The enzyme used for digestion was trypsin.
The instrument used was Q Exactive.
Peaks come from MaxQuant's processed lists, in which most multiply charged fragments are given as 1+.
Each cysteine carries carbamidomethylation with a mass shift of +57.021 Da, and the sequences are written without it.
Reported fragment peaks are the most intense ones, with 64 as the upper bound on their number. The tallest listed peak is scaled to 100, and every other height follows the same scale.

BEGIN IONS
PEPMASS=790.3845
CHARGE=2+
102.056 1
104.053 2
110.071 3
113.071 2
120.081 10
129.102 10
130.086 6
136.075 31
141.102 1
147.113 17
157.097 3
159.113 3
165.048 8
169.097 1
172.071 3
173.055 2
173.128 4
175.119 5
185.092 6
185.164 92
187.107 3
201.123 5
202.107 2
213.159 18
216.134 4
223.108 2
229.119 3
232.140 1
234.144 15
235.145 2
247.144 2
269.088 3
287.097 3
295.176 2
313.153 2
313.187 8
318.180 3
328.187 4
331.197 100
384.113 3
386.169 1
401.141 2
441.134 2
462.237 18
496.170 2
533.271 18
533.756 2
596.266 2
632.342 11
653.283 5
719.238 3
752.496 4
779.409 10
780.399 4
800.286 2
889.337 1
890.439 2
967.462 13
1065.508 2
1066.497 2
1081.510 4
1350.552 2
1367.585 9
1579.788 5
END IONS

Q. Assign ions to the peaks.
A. {"y1 +K": 147.11, "y2 +S": 234.14, "y3 +P": 331.20, "y4 +M": 462.24, "y5 +A": 533.27, "y6 +V": 632.34, "y7 +F": 779.41, "y9 +GM": 967.46, "y10 +N": 1081.51, "b2 +VI": 213.16, "b3 +D": 328.19, "y1-H2O": 129.10, "y1-NH3": 130.09, "y2-H2O": 216.13, "y3-H2O": 313.19, "b6-NH3": 596.27, "b7-NH3": 653.28, "a2": 185.16, "internal-PS-CO": 157.10, "internal-GN": 172.07, "internal-DG": 173.06, "internal-PS": 185.09, "internal-ID-CO": 201.12, "internal-ID": 229.12, "internal-FV": 247.14, "internal-DGN": 287.10, "internal-FVA": 318.18, "internal-DGNN": 401.14, "M immonium": 104.05, "F immonium": 120.08}

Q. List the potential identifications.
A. VIDGNNGMFVAMPSK
Posterior probability: 99%